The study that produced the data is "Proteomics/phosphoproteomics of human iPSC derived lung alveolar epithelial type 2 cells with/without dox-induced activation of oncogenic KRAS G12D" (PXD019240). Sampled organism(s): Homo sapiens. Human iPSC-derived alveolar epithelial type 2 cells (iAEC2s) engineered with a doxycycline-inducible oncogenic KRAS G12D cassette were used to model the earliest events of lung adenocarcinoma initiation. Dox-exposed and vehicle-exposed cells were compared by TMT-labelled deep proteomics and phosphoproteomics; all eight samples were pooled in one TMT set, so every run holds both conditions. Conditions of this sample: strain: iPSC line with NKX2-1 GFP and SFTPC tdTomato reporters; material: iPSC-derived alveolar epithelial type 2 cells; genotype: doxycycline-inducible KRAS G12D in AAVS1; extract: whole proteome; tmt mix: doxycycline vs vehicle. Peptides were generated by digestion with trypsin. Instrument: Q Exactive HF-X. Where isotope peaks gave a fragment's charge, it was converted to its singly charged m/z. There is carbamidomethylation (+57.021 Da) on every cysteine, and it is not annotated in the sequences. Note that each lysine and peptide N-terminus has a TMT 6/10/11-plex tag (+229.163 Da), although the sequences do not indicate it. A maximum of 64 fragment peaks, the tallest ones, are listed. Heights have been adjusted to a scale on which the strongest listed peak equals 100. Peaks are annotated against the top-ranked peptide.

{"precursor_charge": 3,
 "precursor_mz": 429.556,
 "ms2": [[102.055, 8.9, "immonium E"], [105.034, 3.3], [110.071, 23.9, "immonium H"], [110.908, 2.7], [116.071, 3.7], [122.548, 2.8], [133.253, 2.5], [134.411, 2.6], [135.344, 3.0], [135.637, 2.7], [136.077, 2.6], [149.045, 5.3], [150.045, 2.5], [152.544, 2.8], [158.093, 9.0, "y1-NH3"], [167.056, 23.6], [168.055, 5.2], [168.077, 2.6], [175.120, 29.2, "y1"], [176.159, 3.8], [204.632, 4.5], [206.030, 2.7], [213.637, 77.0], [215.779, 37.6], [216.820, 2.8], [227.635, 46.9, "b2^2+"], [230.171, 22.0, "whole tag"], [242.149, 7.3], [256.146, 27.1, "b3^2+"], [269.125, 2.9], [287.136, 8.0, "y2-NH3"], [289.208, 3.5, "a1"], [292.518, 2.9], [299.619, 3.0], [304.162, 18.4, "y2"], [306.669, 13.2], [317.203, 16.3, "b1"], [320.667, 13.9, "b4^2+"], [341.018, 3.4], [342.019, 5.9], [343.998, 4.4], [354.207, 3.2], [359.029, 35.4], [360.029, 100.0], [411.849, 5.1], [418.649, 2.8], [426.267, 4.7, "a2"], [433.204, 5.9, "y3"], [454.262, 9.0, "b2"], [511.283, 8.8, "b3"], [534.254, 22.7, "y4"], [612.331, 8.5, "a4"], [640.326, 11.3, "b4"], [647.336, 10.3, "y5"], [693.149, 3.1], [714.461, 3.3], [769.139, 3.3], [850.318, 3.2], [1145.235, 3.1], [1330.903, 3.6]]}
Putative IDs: {"SHGEITEER": "confident"}
Modified residues: only the fixed ones | Elemental formula: C50[13C]4H88N15[15N]O20 | Intensity explained: 43% | Cleavages seen: 8 of 8 | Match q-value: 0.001 | Source protein: Calcium-binding and coiled-coil domain-containing protein 1 (CALCOCO1, Q9P1Z2) | Precursor neutral mass: 1285.646 Da